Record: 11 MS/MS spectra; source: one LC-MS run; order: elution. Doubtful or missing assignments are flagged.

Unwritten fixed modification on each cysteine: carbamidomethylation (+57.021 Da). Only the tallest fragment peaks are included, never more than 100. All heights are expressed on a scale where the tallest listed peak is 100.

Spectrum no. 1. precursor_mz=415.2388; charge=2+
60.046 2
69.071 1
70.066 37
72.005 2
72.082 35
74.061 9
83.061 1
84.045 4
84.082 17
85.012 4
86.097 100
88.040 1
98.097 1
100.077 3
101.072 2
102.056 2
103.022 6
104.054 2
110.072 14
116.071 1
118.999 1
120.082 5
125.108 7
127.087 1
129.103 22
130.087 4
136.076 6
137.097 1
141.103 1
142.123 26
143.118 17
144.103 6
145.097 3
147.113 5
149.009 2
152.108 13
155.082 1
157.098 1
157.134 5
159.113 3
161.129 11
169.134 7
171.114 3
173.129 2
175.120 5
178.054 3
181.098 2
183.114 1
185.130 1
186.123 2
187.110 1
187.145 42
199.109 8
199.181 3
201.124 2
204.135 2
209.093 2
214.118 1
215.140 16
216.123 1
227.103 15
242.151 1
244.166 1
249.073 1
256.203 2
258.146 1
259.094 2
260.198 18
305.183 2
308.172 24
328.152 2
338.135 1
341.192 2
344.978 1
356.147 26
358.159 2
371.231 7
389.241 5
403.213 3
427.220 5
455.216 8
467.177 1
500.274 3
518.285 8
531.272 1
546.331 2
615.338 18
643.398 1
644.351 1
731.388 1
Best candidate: LTPEEVK[+14.0157]
Confidence: toss-up, 45%
Next best: LTPELEK - long shot, 15%; LTPEE[+14.0157]VK - long shot, 10%
Neutral mass: 828.463 Da
Peaks accounted for for the leading candidate: y(1) (161.129), y(2) (260.198), y(3) (389.241), y(4) (518.285), y(5) (615.338), y(5)(2+) (308.172), b(2) (215.140), y(1)-H2O (143.118), y(1)-NH3 (144.103), y(3)-H2O (371.231), y(4)-H2O (500.274), a(2) (187.145), internal TP-CO (171.114), internal TP-H2O (181.098), internal TP (199.109), internal PE-H2O (209.093), internal PE (227.103), internal EE (259.094), internal TPE (328.152), internal PEE-H2O (338.135), internal PEE (356.147), internal PEEV (455.216), P immonium (70.066), V immonium (72.082), T immonium (74.061), E-H2O immonium (84.045), L/I immonium (86.097), E immonium (102.056)

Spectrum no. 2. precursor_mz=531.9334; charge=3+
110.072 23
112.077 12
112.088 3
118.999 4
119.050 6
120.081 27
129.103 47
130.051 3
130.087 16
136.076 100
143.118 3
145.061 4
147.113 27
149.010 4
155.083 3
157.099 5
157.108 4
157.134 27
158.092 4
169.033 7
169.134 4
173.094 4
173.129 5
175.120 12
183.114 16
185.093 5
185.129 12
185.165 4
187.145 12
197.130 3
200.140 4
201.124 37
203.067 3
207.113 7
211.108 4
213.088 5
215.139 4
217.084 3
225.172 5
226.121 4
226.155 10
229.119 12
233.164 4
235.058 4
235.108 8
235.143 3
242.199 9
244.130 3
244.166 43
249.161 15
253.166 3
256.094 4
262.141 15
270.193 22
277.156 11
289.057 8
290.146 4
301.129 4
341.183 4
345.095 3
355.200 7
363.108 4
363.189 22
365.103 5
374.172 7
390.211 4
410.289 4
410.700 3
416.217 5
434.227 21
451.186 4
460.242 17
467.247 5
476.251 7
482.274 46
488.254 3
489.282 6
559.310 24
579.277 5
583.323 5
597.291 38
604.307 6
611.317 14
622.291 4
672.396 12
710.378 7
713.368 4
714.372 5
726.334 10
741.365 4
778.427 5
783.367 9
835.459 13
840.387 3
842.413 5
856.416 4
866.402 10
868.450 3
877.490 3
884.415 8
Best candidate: RLPDEN[+0.9840]GTIYATDK
Confidence: near certain, 99%
Precursor mass error: +6.4 ppm; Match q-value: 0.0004; Taxon: Kuenenia stuttgartiensis; Neutral mass: 1592.778 Da
Peaks accounted for: y(1) (147.113), y(2) (262.141), y(3) (363.189), y(4) (434.227), y(5) (597.291), y(6) (710.378), y(8) (868.450), b(2) (270.193), b(4) (482.274), b(5) (611.317), b(7) (783.367), b(8) (884.415), y(1)-H2O (129.103), y(1)-NH3 (130.087), y(2)-H2O (244.130), y(3)-H2O(2+) (173.094), y(4)-H2O (416.217), y(5)-H2O (579.277), y(5)-H2O(2+) (290.146), b(2)-NH3 (253.166), b(3)-H2O(2+) (175.120), b(8)-H2O (866.402), a(2) (242.199), a(5) (583.323), a(8) (856.416), internal YATD (451.186), R-NH3 immonium (112.088), Y immonium (136.076)

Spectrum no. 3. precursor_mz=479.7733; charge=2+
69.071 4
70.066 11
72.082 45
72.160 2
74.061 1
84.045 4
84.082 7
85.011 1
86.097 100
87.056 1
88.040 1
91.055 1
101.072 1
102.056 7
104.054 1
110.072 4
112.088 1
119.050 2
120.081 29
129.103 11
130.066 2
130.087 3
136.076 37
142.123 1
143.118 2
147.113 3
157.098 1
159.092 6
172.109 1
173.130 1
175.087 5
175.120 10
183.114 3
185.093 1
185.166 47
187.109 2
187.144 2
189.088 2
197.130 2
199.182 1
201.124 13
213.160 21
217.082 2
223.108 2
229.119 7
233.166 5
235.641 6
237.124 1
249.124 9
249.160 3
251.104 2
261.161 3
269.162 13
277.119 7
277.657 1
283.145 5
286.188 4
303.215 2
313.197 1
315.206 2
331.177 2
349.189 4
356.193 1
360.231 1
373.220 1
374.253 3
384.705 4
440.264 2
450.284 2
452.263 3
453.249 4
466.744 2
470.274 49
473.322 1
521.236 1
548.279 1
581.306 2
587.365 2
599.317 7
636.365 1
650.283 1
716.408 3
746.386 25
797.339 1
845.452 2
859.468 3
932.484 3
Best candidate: VLFEPSPR[+14.0157]
Confidence: likely, 80%
Neutral mass: 957.532 Da
Peaks accounted for: y(2) (286.188), y(3) (373.220), y(4) (470.274), y(4)(2+) (235.641), y(5) (599.317), y(6) (746.386), y(7) (859.468), b(2) (213.160), b(3) (360.231), y(1)-NH3 (172.109), y(2)-NH3 (269.162), y(3)-NH3 (356.193), y(4)-H2O (452.263), y(4)-NH3 (453.249), y(5)-H2O (581.306), a(2) (185.166), internal PS-CO (157.098), internal PS (185.093), internal LF-CO (233.166), internal FE-CO (249.124), internal LF (261.161), internal FE (277.119), P immonium (70.066), V immonium (72.082), E-H2O immonium (84.045), L/I immonium (86.097), E immonium (102.056), F immonium (120.081)

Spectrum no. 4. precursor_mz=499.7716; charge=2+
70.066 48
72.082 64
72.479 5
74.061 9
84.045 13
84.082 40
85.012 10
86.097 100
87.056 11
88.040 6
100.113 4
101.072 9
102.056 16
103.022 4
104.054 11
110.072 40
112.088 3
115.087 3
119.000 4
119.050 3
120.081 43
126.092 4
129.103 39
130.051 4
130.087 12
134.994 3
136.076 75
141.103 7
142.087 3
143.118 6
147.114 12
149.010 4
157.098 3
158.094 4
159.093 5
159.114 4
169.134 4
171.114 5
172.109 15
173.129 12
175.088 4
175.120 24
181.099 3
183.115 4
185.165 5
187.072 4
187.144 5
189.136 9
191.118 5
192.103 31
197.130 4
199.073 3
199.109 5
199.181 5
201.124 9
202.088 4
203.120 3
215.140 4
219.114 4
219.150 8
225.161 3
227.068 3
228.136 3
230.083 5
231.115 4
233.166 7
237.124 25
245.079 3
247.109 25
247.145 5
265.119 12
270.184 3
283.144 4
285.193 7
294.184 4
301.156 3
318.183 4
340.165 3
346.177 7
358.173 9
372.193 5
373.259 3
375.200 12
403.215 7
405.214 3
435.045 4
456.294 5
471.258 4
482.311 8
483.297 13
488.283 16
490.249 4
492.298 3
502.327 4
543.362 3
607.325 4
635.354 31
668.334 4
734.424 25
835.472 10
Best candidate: YTVFIGE[+14.0157]R
Confidence: very likely, 85%
Next best: YTVFIGER[+14.0157] - long shot, 5%
The doubt is over which residue is modified.
Precursor mass error: +5.4 ppm; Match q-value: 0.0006; Neutral mass: 997.529 Da
Peaks accounted for for the leading candidate: y(1) (175.120), y(2) (318.183), y(3) (375.200), y(4) (488.283), y(5) (635.354), y(6) (734.424), y(7) (835.472), b(2) (265.119), y(1)-NH3 (158.094), y(2)-NH3 (301.156), y(3)-NH3 (358.173), y(4)-NH3 (471.258), b(2)-H2O (247.109), b(3)-H2O (346.177), a(2) (237.124), internal IG-CO (143.118), internal IG (171.114), internal TV-CO (173.129), internal TV-H2O (183.115), internal TV (201.124), internal VF-CO (219.150), internal VF (247.145), V immonium (72.082), T immonium (74.061), L/I immonium (86.097), R-NH3 immonium (112.088), F immonium (120.081), Y immonium (136.076)

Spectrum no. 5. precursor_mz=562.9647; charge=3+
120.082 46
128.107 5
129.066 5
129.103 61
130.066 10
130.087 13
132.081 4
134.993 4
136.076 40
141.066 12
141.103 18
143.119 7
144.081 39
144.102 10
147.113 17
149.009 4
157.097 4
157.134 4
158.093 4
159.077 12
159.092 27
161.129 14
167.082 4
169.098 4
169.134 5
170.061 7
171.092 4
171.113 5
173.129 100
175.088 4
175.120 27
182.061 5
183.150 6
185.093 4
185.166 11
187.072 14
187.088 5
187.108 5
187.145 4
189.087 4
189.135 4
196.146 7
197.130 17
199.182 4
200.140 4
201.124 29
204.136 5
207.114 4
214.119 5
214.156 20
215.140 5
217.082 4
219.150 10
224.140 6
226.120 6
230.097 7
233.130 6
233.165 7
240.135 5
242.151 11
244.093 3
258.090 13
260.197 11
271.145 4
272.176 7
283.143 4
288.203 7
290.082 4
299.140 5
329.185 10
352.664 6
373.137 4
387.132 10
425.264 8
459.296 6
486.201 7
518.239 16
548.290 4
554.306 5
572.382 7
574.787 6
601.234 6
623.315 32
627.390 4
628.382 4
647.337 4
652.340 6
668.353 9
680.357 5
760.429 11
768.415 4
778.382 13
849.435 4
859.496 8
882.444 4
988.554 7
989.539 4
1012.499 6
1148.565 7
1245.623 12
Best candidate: SLQLPCEVDQE[+14.0157]KVK
Confidence: toss-up, 50%
Next best: SLQLPCEVDQEK[+14.0157]VK - long shot, 20%; SLQLPCEVDQEKVK[+14.0157] - long shot, 10%
The doubt is over which residue is modified.
Neutral mass: 1685.872 Da
Peaks accounted for for the leading candidate: y(1) (147.113), y(6) (760.429), y(7) (859.496), y(9) (1148.565), y(9)(2+) (574.787), y(10) (1245.623), y(10)(2+) (623.315), b(2) (201.124), b(3) (329.185), y(1)-H2O (129.103), y(1)-NH3 (130.087), y(5)-H2O (627.390), a(2) (173.129), internal PCEVD (601.234)

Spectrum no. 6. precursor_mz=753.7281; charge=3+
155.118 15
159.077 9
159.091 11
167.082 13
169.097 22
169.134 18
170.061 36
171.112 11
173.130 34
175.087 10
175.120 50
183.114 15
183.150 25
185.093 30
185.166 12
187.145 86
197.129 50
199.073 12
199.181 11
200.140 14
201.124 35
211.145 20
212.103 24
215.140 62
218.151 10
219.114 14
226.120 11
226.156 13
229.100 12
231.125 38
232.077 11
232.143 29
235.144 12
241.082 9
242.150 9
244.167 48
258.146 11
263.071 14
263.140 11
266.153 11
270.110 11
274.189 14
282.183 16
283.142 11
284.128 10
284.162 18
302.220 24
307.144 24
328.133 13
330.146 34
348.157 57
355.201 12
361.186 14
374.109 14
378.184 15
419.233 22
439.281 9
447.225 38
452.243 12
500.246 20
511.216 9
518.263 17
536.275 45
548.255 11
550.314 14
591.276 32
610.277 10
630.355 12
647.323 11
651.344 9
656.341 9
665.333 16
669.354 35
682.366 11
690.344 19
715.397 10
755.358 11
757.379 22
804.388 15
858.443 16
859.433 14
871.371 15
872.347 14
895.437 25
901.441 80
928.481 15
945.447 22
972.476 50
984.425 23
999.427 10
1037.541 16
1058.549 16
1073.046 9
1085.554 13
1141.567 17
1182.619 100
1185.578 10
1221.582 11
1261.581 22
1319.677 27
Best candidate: ISTTGFGFKHPIAPNVTEEGR isolated at M+1
Confidence: near certain, 99%
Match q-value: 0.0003; Taxon: Kuenenia stuttgartiensis; Neutral mass: 2258.162 Da (M+1 peak)
Peaks accounted for: y(1) (175.120), y(2) (232.143), y(3) (361.186), y(5) (591.276), y(6) (690.344), y(7) (804.388), y(8) (901.441), y(9) (972.476), y(10) (1085.554), y(11) (1182.619), y(12) (1319.677), y(17)(2+) (928.481), y(20)(2+) (1073.046), b(2) (201.124), b(2)-H2O (183.114), b(3)-H2O (284.162), b(10)-H2O (1058.549), a(2) (173.130), internal PIA (282.183), internal APN (283.142)

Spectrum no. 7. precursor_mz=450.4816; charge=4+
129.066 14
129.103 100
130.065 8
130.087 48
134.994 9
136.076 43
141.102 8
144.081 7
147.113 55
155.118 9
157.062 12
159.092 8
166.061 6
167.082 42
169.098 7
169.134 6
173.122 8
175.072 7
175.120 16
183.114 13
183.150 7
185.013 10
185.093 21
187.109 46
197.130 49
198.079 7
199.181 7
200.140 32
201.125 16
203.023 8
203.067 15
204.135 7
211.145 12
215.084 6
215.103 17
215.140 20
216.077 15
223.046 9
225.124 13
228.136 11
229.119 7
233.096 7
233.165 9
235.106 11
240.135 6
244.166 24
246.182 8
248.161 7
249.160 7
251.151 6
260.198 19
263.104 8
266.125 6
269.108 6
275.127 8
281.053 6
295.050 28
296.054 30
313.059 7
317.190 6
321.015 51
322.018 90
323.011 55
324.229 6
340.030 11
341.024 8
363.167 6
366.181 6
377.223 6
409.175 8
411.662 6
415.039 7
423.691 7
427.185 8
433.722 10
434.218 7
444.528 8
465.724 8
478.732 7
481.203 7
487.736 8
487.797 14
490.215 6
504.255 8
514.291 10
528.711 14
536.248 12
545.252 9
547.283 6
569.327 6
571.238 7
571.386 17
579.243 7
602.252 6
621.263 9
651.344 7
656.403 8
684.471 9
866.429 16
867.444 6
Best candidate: EISDFLNISQHHMVK isolated at M+1
Confidence: very likely, 90%
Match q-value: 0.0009; Taxon: Kuenenia stuttgartiensis; Neutral mass: 1797.897 Da (M+1 peak)
Peaks accounted for: y(1) (147.113), y(2) (246.182), y(3) (377.223), y(5) (651.344), y(7) (866.429), y(7)(2+) (433.722), y(9)(2+) (547.283), y(1)-H2O (129.103), y(1)-NH3 (130.087), b(2)-H2O (225.124), b(4)-H2O (427.185), a(2) (215.140)

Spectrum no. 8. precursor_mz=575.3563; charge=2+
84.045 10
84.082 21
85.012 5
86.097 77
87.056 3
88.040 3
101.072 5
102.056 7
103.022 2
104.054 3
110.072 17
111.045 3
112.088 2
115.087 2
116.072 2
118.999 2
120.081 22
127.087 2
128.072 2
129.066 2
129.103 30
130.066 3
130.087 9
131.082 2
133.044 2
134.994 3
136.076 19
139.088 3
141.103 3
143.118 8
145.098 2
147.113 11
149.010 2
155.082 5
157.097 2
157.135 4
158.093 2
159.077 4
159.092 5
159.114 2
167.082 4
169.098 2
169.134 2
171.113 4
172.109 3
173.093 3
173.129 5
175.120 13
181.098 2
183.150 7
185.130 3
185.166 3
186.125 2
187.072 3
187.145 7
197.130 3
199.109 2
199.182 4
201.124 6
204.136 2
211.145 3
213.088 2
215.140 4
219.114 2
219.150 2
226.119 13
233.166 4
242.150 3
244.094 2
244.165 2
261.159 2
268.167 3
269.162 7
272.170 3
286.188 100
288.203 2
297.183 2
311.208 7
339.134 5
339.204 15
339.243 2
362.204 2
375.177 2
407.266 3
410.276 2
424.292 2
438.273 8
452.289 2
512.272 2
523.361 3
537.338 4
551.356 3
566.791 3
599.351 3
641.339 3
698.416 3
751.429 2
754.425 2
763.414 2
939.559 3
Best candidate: LPGALVVVDPR[+14.0157]
Confidence: likely, 65%
Neutral mass: 1148.698 Da
Peaks accounted for: y(2) (286.188), y(5) (599.351), y(6) (698.416), y(9) (939.559), b(2) (211.145), b(3) (268.167), b(4) (339.204), b(5) (452.289), b(6) (551.356), y(1)-NH3 (172.109), y(2)-NH3 (269.162), a(2) (183.150), a(4) (311.208), a(5) (424.292), a(6) (523.361), internal PGA (226.119), internal GAL (242.150), internal PGALV (438.273), internal PGALVV (537.338), L/I immonium (86.097), D immonium (88.040)

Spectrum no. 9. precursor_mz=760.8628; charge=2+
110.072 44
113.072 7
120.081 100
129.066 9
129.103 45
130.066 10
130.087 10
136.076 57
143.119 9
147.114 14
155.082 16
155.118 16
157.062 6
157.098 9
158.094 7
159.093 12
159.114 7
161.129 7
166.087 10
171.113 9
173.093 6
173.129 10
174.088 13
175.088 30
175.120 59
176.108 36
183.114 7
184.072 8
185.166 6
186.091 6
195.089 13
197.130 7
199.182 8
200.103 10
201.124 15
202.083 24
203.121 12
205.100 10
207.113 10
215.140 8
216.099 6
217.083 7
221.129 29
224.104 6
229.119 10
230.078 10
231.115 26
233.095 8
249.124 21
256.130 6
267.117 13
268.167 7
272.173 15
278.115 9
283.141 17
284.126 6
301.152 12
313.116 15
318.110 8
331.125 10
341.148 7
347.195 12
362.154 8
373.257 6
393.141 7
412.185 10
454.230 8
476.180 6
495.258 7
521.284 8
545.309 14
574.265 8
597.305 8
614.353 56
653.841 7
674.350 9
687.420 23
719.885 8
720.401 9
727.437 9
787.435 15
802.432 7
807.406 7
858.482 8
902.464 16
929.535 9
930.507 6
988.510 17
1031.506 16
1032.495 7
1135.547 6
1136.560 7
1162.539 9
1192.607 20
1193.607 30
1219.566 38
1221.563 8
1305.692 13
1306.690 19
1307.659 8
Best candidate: NSVGMEDLEAAIDR isolated at M+1
Confidence: near certain, 99%
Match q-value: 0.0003; Neutral mass: 1519.711 Da (M+1 peak)
Peaks accounted for: y(1) (175.120), y(5) (545.309), y(6) (674.350), y(7) (787.435), y(8) (902.464), y(9) (1031.506), y(10) (1162.539), y(11) (1219.566), b(2) (202.083), b(3) (301.152), y(1)-NH3 (158.094), b(2)-H2O (184.072), b(3)-H2O (283.141), b(3)-NH3 (284.126), b(4)-NH3 (341.148), a(2) (174.088)

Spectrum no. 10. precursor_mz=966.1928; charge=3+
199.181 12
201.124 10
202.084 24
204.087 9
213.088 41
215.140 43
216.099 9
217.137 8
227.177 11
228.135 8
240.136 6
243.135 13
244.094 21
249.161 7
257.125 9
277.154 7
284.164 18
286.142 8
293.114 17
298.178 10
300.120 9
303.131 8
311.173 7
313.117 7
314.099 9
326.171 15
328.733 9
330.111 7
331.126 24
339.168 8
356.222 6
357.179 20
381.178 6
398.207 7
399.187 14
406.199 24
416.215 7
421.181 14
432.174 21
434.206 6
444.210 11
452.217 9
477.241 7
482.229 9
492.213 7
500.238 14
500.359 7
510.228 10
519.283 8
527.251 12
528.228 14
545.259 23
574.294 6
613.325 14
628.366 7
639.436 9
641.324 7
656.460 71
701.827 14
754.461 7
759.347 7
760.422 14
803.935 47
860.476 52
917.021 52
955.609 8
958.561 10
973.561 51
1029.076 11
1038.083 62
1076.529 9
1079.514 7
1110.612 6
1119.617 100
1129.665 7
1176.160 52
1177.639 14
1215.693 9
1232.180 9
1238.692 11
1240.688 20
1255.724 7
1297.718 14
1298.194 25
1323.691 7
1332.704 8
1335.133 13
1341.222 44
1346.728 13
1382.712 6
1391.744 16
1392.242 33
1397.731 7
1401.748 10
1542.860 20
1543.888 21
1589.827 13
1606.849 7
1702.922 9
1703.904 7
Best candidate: ITSNELYELLLSTYGNEALDVLIRR isolated at M+1
Confidence: near certain, 99%
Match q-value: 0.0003; Taxon: Kuenenia stuttgartiensis; Neutral mass: 2895.557 Da (M+1 peak)
Peaks accounted for: y(5) (656.460), y(5)(2+) (328.733), y(8) (955.609), y(11) (1255.724), y(11)(2+) (628.366), y(13)(2+) (760.422), y(14) (1606.849), y(14)(2+) (803.935), y(15)(2+) (860.476), y(16)(2+) (917.021), y(17)(2+) (973.561), y(18)(2+) (1038.083), y(19)(2+) (1119.617), y(20)(2+) (1176.160), y(21)(2+) (1240.688), y(23)(2+) (1341.222), y(24)(2+) (1391.744), b(2) (215.140), b(4) (416.215), b(5) (545.259), y(5)-NH3 (639.436), y(6)-NH3 (754.461), y(11)-NH3 (1238.692), y(12)-NH3 (1401.748), y(14)-NH3 (1589.827), y(15)-NH3 (1702.922), y(18)-H2O(2+) (1029.076), y(19)-H2O(2+) (1110.612), y(23)-NH3(2+) (1332.704), b(3)-H2O (284.164), b(4)-H2O (398.207), b(4)-NH3 (399.187), b(5)-H2O (527.251), b(5)-NH3 (528.228), internal LL-CO (199.181), internal LS (201.124), internal SN (202.084), internal NE-CO (216.099), internal LL (227.177), internal EL (243.135), internal NE (244.094), internal LY-CO (249.161), internal LY (277.154), internal YE (293.114), internal TSN (303.131), internal SNE-H2O (313.117), internal SNE (331.126), internal NEL-H2O (339.168), internal ELL (356.222), internal NEL (357.179), internal ELY (406.199), internal TSNE (432.174), internal SNEL (444.210), internal LYEL (519.283), y(24)(2+) 13C (1392.242)

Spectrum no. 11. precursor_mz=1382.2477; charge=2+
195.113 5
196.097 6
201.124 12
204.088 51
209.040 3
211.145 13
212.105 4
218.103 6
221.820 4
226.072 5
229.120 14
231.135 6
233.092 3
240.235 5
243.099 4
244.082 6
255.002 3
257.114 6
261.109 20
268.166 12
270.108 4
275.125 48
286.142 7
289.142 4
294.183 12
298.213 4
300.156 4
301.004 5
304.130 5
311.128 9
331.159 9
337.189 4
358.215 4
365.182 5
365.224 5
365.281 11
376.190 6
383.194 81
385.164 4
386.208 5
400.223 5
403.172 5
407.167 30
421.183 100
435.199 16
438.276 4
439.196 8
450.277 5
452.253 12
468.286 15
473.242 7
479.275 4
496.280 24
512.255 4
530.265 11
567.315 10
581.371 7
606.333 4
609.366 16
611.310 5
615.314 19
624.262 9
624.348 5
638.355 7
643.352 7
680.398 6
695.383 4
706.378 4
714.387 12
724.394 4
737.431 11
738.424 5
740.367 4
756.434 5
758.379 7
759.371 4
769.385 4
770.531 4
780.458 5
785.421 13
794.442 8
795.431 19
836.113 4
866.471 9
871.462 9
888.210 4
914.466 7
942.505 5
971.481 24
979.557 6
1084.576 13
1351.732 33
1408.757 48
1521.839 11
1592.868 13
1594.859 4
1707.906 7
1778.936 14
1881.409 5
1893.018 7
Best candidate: DIFPLGDILADALGPGLLGEAVYSAFK isolated at M+1
Confidence: near certain, 98%
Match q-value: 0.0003; Taxon: Kuenenia stuttgartiensis; Neutral mass: 2762.481 Da (M+1 peak)
Peaks accounted for: y(2) (294.183), y(3) (365.224), y(4) (452.253), y(5) (615.314), y(6) (714.387), y(7) (785.421), y(8) (914.466), y(9) (971.481), y(10) (1084.576), y(13) (1351.732), y(14) (1408.757), y(15) (1521.839), y(16) (1592.868), y(17) (1707.906), y(18) (1778.936), b(2) (229.120), b(3) (376.190), b(4) (473.242), b(6) (643.352), b(7) (758.379), b(8) (871.462), b(7)-H2O (740.367), a(2) (201.124), internal GPG (212.105), internal PLG (268.166), internal LGD (286.142), internal ILA (298.213), internal LAD (300.156), internal IFP (358.215), internal PLGD (383.194), internal PGLLG (438.276), internal PLGDI (496.280), internal PGLLGE (567.315), internal PLGDIL (609.366)

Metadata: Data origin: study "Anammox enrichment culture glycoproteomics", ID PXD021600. Species in the dataset: Candidatus Kuenenia stuttgartensis and Candidatus Brocadia sapporoensis. Sample conditions: material: enrichment culture biomass. The proteins underwent trypsin digestion. Fragmentation: HCD; instrument: Q Exactive.